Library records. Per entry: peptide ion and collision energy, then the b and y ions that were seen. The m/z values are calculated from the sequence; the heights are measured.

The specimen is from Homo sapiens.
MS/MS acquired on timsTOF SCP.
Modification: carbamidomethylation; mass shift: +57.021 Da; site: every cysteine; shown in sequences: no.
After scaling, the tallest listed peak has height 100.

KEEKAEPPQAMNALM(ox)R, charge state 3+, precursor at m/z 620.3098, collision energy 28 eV
    406.711 : 19.0 (b_7++)
    411.702 : 17.4 (y_7++)
    435.238 : 19.5 (y_3+)
    455.237 : 22.3 (b_8++)
    475.731 : 24.1 (y_8++)
    506.276 : 13.2 (y_4+)
    519.267 : 18.6 (b_9++)
    524.257 : 21.4 (y_9++)
    554.785 : 38.5 (b_10++)
    572.784 : 22.0 (y_10++)
    620.306 : 100.0 (b_11++)
    620.318 : 32.3 (y_5+)
    715.362 : 31.1 (b_6+)
    751.359 : 17.2 (y_6+)
    812.415 : 7.4 (b_7+)
    822.396 : 19.0 (y_7+)
    842.905 : 38.1 (b_15++)
    865.914 : 10.2 (y_15++)
    950.455 : 2.1 (y_8+)
    1047.507 : 10.0 (y_9+)
    1108.563 : 12.5 (b_10+)

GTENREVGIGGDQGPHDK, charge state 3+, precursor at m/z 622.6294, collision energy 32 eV
    496.251 : 100.0 (y_4+)
    786.374 : 73.7 (b_7+)
    796.358 : 25.3 (y_7+)
    843.396 : 68.4 (b_8+)
    854.406 : 82.1 (y_16++)
    910.401 : 81.1 (y_9+)
    956.480 : 57.9 (b_9+)
    1467.682 : 9.5 (b_15+)

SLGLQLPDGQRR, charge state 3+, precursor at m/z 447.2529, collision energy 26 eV
    258.145 : 39.1 (b_3+)
    258.654 : 68.8 (y_4++)
    364.694 : 62.9 (y_6++)
    421.236 : 62.9 (y_7++)
    485.265 : 85.2 (y_8++)
    499.287 : 36.6 (b_5+)
    516.300 : 63.4 (y_4+)
    541.807 : 24.3 (y_9++)
    570.318 : 100.0 (y_10++)
    626.860 : 71.3 (y_11++)
    728.380 : 43.6 (y_6+)
    824.451 : 48.0 (b_8+)